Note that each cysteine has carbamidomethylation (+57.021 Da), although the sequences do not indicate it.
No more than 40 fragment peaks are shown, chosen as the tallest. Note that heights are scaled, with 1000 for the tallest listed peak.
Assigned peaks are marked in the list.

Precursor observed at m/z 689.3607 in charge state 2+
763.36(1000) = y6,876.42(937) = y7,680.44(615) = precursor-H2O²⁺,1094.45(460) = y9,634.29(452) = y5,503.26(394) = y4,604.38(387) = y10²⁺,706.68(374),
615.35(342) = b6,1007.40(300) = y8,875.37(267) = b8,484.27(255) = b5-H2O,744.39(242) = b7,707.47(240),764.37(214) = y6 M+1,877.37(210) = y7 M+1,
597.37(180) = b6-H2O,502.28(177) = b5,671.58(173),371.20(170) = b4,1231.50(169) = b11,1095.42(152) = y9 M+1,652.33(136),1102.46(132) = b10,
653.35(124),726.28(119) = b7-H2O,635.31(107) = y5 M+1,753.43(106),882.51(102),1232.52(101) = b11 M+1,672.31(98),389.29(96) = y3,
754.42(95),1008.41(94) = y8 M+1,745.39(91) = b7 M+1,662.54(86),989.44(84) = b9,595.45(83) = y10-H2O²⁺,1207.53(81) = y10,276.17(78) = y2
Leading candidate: GLLSMLEMNLEK
How sure: 99%
Close rivals: none close
Modifications: none
Mass error: +1.8 ppm
Intensity explained: 84%
Backbone bonds with an ion: 10 of 11
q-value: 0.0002
Neutral mass: 1376.707 Da

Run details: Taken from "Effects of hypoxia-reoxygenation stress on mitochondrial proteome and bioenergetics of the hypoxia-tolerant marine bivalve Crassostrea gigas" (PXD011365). The sample derives from Magallana gigas. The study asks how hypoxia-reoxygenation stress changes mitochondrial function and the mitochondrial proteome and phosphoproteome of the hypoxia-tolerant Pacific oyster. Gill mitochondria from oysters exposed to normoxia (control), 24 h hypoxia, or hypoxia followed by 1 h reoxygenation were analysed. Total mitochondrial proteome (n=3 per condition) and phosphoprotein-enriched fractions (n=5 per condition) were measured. Conditions of this sample: material: gill mitochondria; extract: phosphoprotein-enriched mitochondrial proteins. Digested with trypsin. Expect fragment mass errors of up to 0.5 m/z.